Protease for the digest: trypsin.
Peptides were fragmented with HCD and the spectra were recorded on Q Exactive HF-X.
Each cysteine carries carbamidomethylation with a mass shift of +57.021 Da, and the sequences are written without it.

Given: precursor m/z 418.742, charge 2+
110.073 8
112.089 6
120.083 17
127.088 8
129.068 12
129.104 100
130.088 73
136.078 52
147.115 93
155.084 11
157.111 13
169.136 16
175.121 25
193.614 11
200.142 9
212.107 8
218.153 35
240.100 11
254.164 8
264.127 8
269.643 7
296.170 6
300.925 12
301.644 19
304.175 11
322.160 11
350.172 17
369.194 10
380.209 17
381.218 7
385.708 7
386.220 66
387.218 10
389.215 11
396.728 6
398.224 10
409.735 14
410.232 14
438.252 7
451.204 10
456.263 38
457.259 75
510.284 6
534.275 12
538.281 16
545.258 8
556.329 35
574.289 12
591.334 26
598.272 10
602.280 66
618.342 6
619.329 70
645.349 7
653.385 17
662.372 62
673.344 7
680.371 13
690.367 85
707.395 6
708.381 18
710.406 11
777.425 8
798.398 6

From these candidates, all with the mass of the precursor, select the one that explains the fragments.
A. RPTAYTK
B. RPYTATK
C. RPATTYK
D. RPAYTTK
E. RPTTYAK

RPTTYAK, option E. Looking at matched b and y ions, we get 4 for A, 4 for B, 4 for C, 4 for D and 8 for E.

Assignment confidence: confident
Fragment annotation:
m/z 112.089: imm(R-NH3)
m/z 129.104: y1-H2O
m/z 130.088: y1-NH3
m/z 136.078: imm(Y)
m/z 147.115: y1
m/z 200.142: y2-H2O
m/z 218.153: y2
m/z 254.164: b2
m/z 381.218: y3
m/z 409.735: parent-H2O(2+)
m/z 410.232: parent-NH3(2+)
m/z 438.252: b4-H2O
m/z 456.263: b4
m/z 591.334: a5
m/z 619.329: b5
m/z 662.372: a6
m/z 673.344: b6-NH3
m/z 680.371: y6
m/z 690.367: b6